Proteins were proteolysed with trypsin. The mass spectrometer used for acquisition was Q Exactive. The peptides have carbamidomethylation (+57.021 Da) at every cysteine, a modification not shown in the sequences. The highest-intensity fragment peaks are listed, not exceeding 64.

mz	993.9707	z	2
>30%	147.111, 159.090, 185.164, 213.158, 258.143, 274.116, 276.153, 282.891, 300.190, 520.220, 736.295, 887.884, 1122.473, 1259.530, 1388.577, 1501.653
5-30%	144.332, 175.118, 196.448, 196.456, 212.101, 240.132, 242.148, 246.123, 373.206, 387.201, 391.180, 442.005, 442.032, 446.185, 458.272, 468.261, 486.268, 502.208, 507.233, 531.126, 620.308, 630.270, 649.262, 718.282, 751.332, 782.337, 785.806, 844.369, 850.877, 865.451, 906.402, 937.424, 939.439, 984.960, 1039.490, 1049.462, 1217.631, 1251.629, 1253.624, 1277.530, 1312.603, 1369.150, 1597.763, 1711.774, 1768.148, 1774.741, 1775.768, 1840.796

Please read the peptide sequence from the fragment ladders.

Given a precursor m/z of 993.9707 and a charge of 2+, the neutral mass equals 1985.927 Da.

Series: y; read from: C-terminus; start: water plus a proton (19.018):
y1 147.111: +128.093 = K
y2 276.153: +129.042 = E
y3 391.180: +115.027 = D
y4 520.220: +129.040 = E
y5 649.262: +129.042 = E
y6 736.295: +87.033 = S
y8 906.402: +170.107 = tentatively A + V, or G + L/I, order unknown
y10 1122.473: +216.071 = tentatively D + T, or E + S, order unknown
y11 1259.530: +137.057 = H
y12 1388.577: +129.047 = E
y13 1501.653: +113.076 = L/I
Intact peptide (MH+) less the final y ion: 485.28 = unidentified residues

b series, reading in from the N-terminus, initial value a proton (1.007):
b2 213.158: +212.151 = tentatively L/I + V, order unknown
b3 300.190: +87.032 = S
b4 486.268: +186.078 = W
b? 865.451: +379.183 = unidentified residues
b? 1251.629: +386.178 = unidentified residues
b? 1711.774: +460.145 = unidentified residues
Gap between the last b ion and the whole peptide (MH+, less water): 257.15 = tentatively E + K, or R + T, order unknown

Result: [gap 212.151]SWLEH[gap 216.071][gap 170.107]SEEDEK, incomplete where a mass is shown. Read L as L or I.

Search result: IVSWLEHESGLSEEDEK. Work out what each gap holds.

212.151 Da is IV, whose residues add up to 212.152.
216.071 Da is ES, whose residues add up to 216.075.
170.107 Da is GL, whose residues add up to 170.106.
The whole peptide comes to 1985.922 Da, against 1985.927 measured.

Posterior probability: 99%
Fragment ions:
1259.530,y11
276.153,y2
185.164,a2
887.884,y15^2+
1388.577,y12
1122.473,y10
213.158,b2
147.111,y1
258.143,y2-18
300.190,b3
159.090,W immonium
520.220,y4
1501.653,y13
736.295,y6
274.116,int SW
844.369,y14^2+
984.960,prec-18^2+
906.402,y8
391.180,y3
1251.629,b11
458.272,a4
865.451,b7
937.424,y16^2+
751.332,y13^2+
246.123,int SW-28
387.201,int SWL
1840.796,b16
1711.774,b15
630.270,y11^2+
718.282,y6-18
649.262,y5
468.261,b4-18
502.208,y4-18
486.268,b4